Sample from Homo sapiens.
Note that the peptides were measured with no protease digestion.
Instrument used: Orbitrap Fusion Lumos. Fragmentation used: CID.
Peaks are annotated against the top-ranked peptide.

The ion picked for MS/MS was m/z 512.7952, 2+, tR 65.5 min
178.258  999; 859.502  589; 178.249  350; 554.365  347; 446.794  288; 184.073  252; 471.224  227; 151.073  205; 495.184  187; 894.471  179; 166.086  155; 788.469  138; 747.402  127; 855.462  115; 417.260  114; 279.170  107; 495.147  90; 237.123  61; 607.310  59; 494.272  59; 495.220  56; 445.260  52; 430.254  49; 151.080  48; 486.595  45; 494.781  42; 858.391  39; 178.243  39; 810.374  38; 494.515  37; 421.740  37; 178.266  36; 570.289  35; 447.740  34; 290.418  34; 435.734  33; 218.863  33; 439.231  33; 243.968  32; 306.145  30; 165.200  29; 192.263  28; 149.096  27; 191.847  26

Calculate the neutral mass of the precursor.
Subtract 1.00728 from the m/z and multiply the result by 2: 1023.576 Da.

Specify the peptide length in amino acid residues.
Length: 9 residues.

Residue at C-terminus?
It is phenylalanine (F).

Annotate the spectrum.
ion	m/z
y1 +F	166.086
y2 +A	237.123
y4 +SF	471.224
y5 +V	570.289
b5	554.365
b7 +SF	788.469
b8 +A	859.502
b8²⁺	430.254
b8-NH3²⁺	421.740
SFA internal	306.145

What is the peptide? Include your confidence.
{"KVLNVSFAF": 0.95}

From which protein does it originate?
Alpha-parvin (PARVA, Q9NVD7), residues 323 to 331.

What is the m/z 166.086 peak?
The identity of the m/z 166.086 peak is y1: the last residue (F), charge 1+.

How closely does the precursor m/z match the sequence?
Expected m/z 512.7949; deviation +0.5 ppm.